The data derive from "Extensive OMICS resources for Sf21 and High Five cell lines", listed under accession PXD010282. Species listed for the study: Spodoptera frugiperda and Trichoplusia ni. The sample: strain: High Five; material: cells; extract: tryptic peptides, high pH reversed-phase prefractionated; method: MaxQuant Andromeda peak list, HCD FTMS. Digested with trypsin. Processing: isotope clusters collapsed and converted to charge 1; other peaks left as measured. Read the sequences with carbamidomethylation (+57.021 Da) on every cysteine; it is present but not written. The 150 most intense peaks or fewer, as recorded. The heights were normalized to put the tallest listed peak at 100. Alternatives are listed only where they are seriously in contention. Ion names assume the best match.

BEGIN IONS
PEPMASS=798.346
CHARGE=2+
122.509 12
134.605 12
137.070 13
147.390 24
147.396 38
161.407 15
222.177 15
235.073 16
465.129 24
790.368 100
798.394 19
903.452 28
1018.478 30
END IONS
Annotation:
y7 790.37
y8 903.45
y9 1018.48
b2 235.07
b4 465.13
Peptide call: M[+15.9949]SDDLDIGNTENQK (90%)
Chemical formula: C62H102N18O29S
Bonds covered: 5 of 13
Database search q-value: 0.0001
Protein: Zinc finger CCHC domain-containing protein 8 homolog (LOC113491755, A0A7E5V8V2)
Position in protein: 83-96
Observed mass: 1594.677 Da
Order not shown by the fragments: M1-S2, G8-K14